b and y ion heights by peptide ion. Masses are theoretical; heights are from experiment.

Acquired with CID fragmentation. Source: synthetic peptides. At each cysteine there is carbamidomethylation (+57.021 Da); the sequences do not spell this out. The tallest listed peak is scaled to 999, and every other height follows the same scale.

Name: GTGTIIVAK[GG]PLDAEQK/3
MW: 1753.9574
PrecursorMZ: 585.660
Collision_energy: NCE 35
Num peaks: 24
275.171 20 y(2)
317.146 40 b(4)
400.711 490 y(7)++
404.214 10 y(3)
430.230 90 b(5)
475.251 50 y(4)
478.282 150 b(9)++
521.780 390 y(8)++
526.809 110 b(10)++
543.314 40 b(6)
557.299 220 y(9)++
590.278 40 y(5)
606.833 270 y(10)++
640.864 20 b(12)++
642.382 40 b(7)
663.375 599 y(11)++
703.362 40 y(6)
713.419 50 b(8)
719.917 220 y(12)++
740.904 10 b(14)++
770.441 80 y(13)++
798.951 999 y(14)++
800.415 669 y(7)
955.557 80 b(9)

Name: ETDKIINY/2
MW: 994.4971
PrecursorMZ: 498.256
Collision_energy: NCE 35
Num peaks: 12
182.081 325 y(1)
231.098 12 b(2)
296.124 999 y(2)
407.719 62 b(7)++
409.208 162 y(3)
474.219 12 b(4)
522.292 75 y(4)
587.304 37 b(5)
650.387 25 y(5)
700.388 162 b(6)
765.414 62 y(6)
814.430 137 b(7)

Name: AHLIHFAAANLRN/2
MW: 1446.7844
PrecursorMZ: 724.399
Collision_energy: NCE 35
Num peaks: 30
209.103 90 b(2)
289.162 20 y(2)
322.187 569 b(3)
360.203 20 b(6)++
365.204 40 y(7)++
402.246 40 y(3)
431.240 120 b(8)++
435.271 200 b(4)
438.738 10 y(8)++
507.267 120 y(9)++
516.289 130 y(4)
523.780 30 b(10)++
563.809 50 y(10)++
572.330 340 b(5)
580.322 20 b(11)++
587.326 190 y(5)
620.352 260 y(11)++
658.363 999 y(6)
688.881 300 y(12)++
719.399 60 b(6)
729.400 140 y(7)
790.436 160 b(7)
861.473 110 b(8)
876.469 559 y(8)
932.510 110 b(9)
1013.528 919 y(9)
1046.553 50 b(10)
1126.612 360 y(10)
1159.637 40 b(11)
1239.696 170 y(11)

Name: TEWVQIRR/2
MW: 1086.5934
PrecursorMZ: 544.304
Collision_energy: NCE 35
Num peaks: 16
175.119 100 y(1)
231.098 70 b(2)
286.685 30 y(4)++
331.220 20 y(2)
336.219 20 y(5)++
417.177 90 b(3)
429.259 999 y(6)++
444.304 30 y(3)
493.780 50 y(7)++
516.245 50 b(4)
572.363 50 y(4)
644.304 10 b(5)
671.431 30 y(5)
757.388 10 b(6)
857.510 20 y(6)
913.489 200 b(7)

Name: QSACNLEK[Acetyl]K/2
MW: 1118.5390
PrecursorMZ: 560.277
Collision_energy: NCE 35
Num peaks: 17
216.098 70 b(2)
287.135 200 b(3)
317.218 999 y(2)
417.213 480 y(6)++
446.261 829 y(3)
447.166 170 b(4)
452.731 380 y(7)++
487.224 20 b(8)++
496.247 40 y(8)++
559.345 10 y(4)
673.388 829 y(5)
674.293 230 b(6)
803.335 130 b(7)
833.419 250 y(6)
904.456 310 y(7)
973.441 140 b(8)
991.488 60 y(8)

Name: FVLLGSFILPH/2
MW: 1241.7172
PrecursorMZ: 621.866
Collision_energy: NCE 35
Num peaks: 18
247.144 240 b(2)
253.130 280 y(2)
360.228 599 b(3)
366.214 559 y(3)
442.255 80 y(8)++
473.312 400 b(4)
479.298 240 y(4)
498.797 160 y(9)++
530.334 200 b(5)
548.332 80 y(10)++
713.398 240 y(6)
764.434 160 b(7)
770.420 999 y(7)
877.518 679 b(8)
883.504 480 y(8)
990.602 320 b(9)
996.588 400 y(9)
1087.655 160 b(10)

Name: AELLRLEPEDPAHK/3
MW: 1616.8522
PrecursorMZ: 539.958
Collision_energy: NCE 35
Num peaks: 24
201.087 150 b(2)
226.634 40 y(4)++
284.172 20 y(2)
292.182 30 b(5)++
314.171 50 b(3)
348.669 20 y(6)++
397.196 490 y(7)++
413.245 180 b(7)++
427.255 20 b(4)
452.262 190 y(4)
461.717 20 y(8)++
518.259 30 y(9)++
526.293 20 b(9)++
567.289 60 y(5)
583.356 60 b(5)
596.309 60 y(10)++
652.852 250 y(11)++
696.331 70 y(6)
709.394 999 y(12)++
736.381 50 b(13)++
773.915 50 y(13)++
793.384 360 y(7)
825.483 280 b(7)
1166.605 10 b(10)

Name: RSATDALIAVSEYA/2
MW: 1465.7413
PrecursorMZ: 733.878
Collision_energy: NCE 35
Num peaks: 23
253.118 180 y(2)
382.161 20 y(3)
414.732 50 b(8)++
416.225 10 b(4)
450.251 100 b(9)++
469.193 290 y(4)
499.785 370 b(10)++
531.252 40 b(5)
543.301 50 b(11)++
568.261 130 y(5)
602.289 90 b(6)
607.822 150 b(12)++
639.298 490 y(6)
689.354 709 b(13)++
715.373 330 b(7)
752.383 90 y(7)
828.457 659 b(8)
865.467 40 y(8)
899.495 280 b(9)
936.504 10 y(9)
998.563 999 b(10)
1085.595 80 b(11)
1214.638 290 b(12)

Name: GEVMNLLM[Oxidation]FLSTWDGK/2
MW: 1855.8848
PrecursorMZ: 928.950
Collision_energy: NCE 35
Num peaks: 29
286.140 30 b(3)
319.161 100 y(3)
417.180 30 b(4)
505.241 240 y(4)
531.223 30 b(5)
550.758 10 y(9)++
606.288 300 y(5)
607.300 100 y(10)++
644.307 110 b(6)
693.320 999 y(6)
720.863 20 y(12)++
757.391 80 b(7)
786.383 160 y(13)++
806.404 280 y(7)
835.918 170 y(14)++
904.427 200 b(8)
953.473 420 y(8)
1051.495 140 b(9)
1100.508 330 y(9)
1164.579 539 b(10)
1213.592 320 y(10)
1251.611 140 b(11)
1326.676 110 y(11)
1352.659 60 b(12)
1440.719 140 y(12)
1538.738 80 b(13)
1571.760 30 y(13)
1653.765 110 b(14)
1710.787 40 b(15)

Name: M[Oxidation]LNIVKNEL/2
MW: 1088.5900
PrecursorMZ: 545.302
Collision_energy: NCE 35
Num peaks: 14
261.145 307 y(2)
358.212 38 b(6)++
375.187 256 y(3)
415.234 64 b(7)++
471.785 218 y(8)++
479.755 999 b(8)++
488.254 589 b(4)
503.282 679 y(4)
587.322 500 b(5)
602.351 628 y(5)
715.435 307 y(6)
829.478 589 y(7)
942.562 90 y(8)
958.503 205 b(8)

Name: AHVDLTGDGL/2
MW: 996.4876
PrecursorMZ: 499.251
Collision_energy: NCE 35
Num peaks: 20
189.123 350 y(2)
209.103 40 b(2)
268.645 20 b(5)++
304.150 80 y(3)
308.172 70 b(3)
319.169 10 b(6)++
347.680 10 b(7)++
361.172 360 y(4)
405.193 50 b(8)++
423.199 100 b(4)
433.704 539 b(9)++
462.219 480 y(5)
536.283 759 b(5)
575.304 50 y(6)
637.330 999 b(6)
690.330 50 y(7)
694.352 190 b(7)
789.399 20 y(8)
809.379 789 b(8)
866.400 769 b(9)